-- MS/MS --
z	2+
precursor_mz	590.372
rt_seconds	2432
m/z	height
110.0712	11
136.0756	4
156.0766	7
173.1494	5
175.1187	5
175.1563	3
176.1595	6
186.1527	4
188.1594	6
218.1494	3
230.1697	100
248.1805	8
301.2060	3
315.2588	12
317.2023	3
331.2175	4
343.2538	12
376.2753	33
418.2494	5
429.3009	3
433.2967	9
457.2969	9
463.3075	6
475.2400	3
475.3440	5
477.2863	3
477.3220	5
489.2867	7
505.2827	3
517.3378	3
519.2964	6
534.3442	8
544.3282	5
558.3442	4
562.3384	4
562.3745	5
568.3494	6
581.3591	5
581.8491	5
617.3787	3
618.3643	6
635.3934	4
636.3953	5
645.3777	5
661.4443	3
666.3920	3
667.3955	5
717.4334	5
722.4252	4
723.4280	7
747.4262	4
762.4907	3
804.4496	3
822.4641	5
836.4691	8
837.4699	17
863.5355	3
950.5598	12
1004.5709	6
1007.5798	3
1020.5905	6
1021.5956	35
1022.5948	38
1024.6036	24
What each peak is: 230.1697 cleaved tag | 317.2023 b1 | 376.2753 y1 | 418.2494 b2 | 463.3075 y2 | 519.2964 b3 | 562.3745 y3 | 581.3591 precursor-H2O(2+) | 618.3643 b4 | 661.4443 y4 | 717.4334 b5 | 762.4907 y5 | 863.5355 y6
Call: (tmt)-STTVVSK(tmt) - 99%
Mods: a TMT 6/10/11-plex tag on the N-terminus and a TMT 6/10/11-plex tag on K7
Monoisotopic mass: 1178.7276 Da
Matched intensity: 33%
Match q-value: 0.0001
Precursor neutral mass: 1178.729 Da

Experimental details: Source species: Drosophila melanogaster. Recorded for this sample: material: embryos; time: 18-24 h after egg laying; extract: anti-HA immunoprecipitation; mixed conditions: BRWD3-HA IP and Oregon-R control IP, 3 replicates each. Enzyme: trypsin. The instrument in this experiment was Orbitrap Fusion; ions were fragmented by HCD.